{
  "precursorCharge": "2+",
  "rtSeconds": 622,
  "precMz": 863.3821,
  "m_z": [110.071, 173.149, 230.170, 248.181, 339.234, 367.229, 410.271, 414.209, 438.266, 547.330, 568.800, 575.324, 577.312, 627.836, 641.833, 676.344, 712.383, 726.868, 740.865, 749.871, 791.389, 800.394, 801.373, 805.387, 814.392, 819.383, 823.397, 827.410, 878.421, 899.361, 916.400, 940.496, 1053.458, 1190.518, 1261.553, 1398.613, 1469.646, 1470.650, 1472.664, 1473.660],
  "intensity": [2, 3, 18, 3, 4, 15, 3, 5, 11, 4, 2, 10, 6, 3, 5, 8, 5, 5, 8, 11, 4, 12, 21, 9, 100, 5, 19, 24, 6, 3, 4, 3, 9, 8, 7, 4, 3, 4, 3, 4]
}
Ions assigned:
* 367.229 = b1
* 438.266 = b2
* 575.324 = b3
* 712.383 = b4
* 827.410 = b5
* 940.496 = b6
* 577.312 = b8^2
* 641.833 = b9^2
* 801.373 = y7-98
* 916.400 = y8-98
* 1053.458 = y9-98
* 1190.518 = y10-98
* 1261.553 = y11-98
* 568.800 = b8-17^2
* 676.344 = b10-98^2
* 740.865 = b11-98^2
* 339.234 = a1
* 410.271 = a2
* 547.330 = a3
* 814.392 = prec-98^2
* 110.071 = imm. H
* 230.170 = intact tag
Leading candidate: (+229.16)-HAHHDLGRES(+79.97)EE (confidence 99%)
Modifications: a TMT 6/10/11-plex tag on the N-terminus and phosphorylation on S10
Intensity explained: 73%
Bonds covered: 8 of 11
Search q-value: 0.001
Source protein: Histidine rich calcium binding protein (Hrc, G5E8J6)
Protein's organism: Mus musculus
Order not shown by the fragments: G7-R8, S10-E12

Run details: Sample species: Mus musculus. The sample: strain: C57BL/6J; material: quadriceps muscle; extract: TiO2 phosphopeptide enrichment (acetyl-lysine flow-through); sex: male; mixed groups: young, aged, aged + Corylin, pooled reference. enzyme=trypsin. Analysis was carried out on Orbitrap Fusion Lumos.